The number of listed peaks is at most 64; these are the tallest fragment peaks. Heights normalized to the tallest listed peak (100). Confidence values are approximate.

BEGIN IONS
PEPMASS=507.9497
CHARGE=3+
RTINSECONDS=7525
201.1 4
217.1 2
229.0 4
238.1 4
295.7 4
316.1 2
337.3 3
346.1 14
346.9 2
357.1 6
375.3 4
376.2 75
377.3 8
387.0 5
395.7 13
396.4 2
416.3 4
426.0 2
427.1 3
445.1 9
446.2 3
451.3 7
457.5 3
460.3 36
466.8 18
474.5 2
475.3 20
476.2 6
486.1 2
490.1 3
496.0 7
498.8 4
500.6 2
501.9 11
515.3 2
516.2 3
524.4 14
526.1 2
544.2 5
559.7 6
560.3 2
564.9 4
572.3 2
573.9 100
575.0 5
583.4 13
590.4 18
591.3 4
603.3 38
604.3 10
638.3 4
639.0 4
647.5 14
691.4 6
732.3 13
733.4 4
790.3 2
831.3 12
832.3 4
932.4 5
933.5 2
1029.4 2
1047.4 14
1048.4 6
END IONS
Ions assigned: 376.2 -> y(1), 475.3 -> y(2), 590.4 -> y(3), 691.4 -> y(4), 346.1 -> y(4)++, 395.7 -> y(5)++, 460.3 -> y(6)++, 583.4 -> y(8)++, 647.5 -> y(9)++, 229.0 -> b(2), 357.1 -> b(3), 603.3 -> b(5), 732.3 -> b(6), 831.3 -> b(7), 416.3 -> b(7)++, 932.4 -> b(8), 466.8 -> b(8)++, 1047.4 -> b(9), 524.4 -> b(9)++, 573.9 -> b(10)++, 572.3 -> y(3)-H2O, 1029.4 -> b(9)-H2O, 201.1 -> a(2), 501.9 -> prec-H2O+++, 377.3 -> y(1) iso1, 591.3 -> y(3) iso1, 604.3 -> b(5) iso1, 733.4 -> b(6) iso1, 832.3 -> b(7) iso1, 933.5 -> b(8) iso1, 1048.4 -> b(9) iso1
Best hit: DLQFVEVTDVK(tmt) (confident)
PTMs: a TMT 6/10/11-plex tag on K11
Formula: C66[13C]4H113N14[15N]O22
Theoretical neutral mass: 1520.8289 Da
Share of listed intensity explained: 80%
Taxon: Homo sapiens
Observed mass: 1520.827 Da

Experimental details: Sample source (organism): Homo sapiens. The digestion used trypsin. These are CID spectra acquired on Orbitrap Fusion. Expect fragment mass errors of up to 0.5 m/z.